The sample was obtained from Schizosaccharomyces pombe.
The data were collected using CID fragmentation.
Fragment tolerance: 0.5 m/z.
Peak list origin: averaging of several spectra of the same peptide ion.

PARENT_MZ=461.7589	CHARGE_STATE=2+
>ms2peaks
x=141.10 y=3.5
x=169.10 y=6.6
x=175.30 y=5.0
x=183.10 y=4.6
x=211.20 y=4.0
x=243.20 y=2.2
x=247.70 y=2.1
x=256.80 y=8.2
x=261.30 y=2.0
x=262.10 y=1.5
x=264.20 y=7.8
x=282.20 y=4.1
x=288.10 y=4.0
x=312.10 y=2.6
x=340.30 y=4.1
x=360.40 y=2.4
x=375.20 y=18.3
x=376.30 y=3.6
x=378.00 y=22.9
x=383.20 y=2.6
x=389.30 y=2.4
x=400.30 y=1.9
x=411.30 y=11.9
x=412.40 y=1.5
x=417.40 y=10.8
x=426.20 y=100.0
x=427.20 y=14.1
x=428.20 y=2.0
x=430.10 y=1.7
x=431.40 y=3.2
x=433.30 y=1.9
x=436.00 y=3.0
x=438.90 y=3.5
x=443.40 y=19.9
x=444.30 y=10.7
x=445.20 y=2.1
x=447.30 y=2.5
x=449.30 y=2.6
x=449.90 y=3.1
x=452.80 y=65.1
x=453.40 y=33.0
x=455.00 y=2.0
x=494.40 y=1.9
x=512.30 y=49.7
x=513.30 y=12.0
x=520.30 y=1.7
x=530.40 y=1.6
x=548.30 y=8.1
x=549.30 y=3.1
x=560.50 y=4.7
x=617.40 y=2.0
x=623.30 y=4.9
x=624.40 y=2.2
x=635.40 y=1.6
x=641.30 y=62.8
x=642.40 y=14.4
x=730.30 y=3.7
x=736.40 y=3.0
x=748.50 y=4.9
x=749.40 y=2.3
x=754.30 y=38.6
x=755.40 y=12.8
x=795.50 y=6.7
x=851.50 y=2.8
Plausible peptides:
- APIEHSIR - very strong
Molecular formula: C40H67N13O12 | Intensity explained: 75% | Bond coverage: 7 of 7 | Protein's organism: Schizosaccharomyces pombe | Order taken from the database: none
Identified fragments:
- a(2), 141.10
- b(2), 169.10
- y(4) 2+, 256.80
- b(3)-H2O, 264.20
- b(3), 282.20
- y(2), 288.10
- y(3), 375.20
- y(3) isotope, 376.30
- y(6) 2+, 378.00
- a(4), 383.20
- b(4), 411.30
- b(4) isotope, 412.40
- y(7)-H2O 2+, 417.40
- y(7) 2+, 426.20
- precursor-H2O 2+, 452.80
- y(4), 512.30
- y(4) isotope, 513.30
- b(5), 548.30
- b(5) isotope, 549.30
- y(5)-H2O, 623.30
- y(5), 641.30
- y(5) isotope, 642.40
- b(7)-H2O, 730.30
- y(6)-H2O, 736.40
- b(7), 748.50
- b(7) isotope, 749.40
- y(6), 754.30
- y(6) isotope, 755.40
- y(7), 851.50